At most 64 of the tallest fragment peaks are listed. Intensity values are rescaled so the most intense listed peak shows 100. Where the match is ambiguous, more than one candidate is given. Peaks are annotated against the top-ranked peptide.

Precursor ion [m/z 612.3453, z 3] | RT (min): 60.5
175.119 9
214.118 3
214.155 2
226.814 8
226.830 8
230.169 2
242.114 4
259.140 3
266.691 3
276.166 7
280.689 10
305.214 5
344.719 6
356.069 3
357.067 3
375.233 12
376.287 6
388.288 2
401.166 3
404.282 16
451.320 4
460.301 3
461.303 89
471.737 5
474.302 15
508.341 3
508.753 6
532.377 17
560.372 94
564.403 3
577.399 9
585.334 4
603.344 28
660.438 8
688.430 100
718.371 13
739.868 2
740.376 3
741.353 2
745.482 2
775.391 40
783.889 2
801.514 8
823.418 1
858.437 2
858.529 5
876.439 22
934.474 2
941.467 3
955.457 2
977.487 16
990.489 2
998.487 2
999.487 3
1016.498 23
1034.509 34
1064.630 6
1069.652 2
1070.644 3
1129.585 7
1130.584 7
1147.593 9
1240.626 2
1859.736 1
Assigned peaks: 175.119 (y1) | 276.166 (y2) | 375.233 (y3) | 474.302 (y4) | 603.344 (y5) | 718.371 (y6) | 775.391 (y7) | 876.439 (y8) | 977.487 (y9) | 1034.509 (y10) | 1147.593 (y11) | 404.282 (b1) | 461.303 (b2) | 560.372 (b3) | 688.430 (b4) | 801.514 (b5) | 858.529 (b6) | 259.140 (y2-17) | 585.334 (y5-18) | 858.437 (y8-18) | 1016.498 (y10-18) | 508.753 (y10-18^2+) | 1129.585 (y11-18) | 376.287 (a1) | 532.377 (a3) | 660.438 (a4) | 401.166 (internal GDEV) | 305.214 (tag ion) | 1130.584 (y11-18 isotope)
Match: (+304.21)-VGVQIGTTGDEVVTR (confidence 99%)
Elemental formula: C72[13C]7H136N20[15N]2O27
Mass error: +1.1 ppm
Intensity explained: 83%
Backbone bonds with an ion: 14 of 14
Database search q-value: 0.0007
Source protein: Glutamine transport system substrate-binding protein (glnH, Q6MPM3)
Taxon: Bdellovibrio bacteriovorus
Residues whose order the peaks leave open: none

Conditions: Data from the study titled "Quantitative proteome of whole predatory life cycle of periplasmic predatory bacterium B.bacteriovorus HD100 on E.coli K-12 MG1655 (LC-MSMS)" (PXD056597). Taxon: Bdellovibrio bacteriovorus HD100. Protein cleavage by trypsin. Tandem mass spectra were obtained on Orbitrap Fusion Lumos.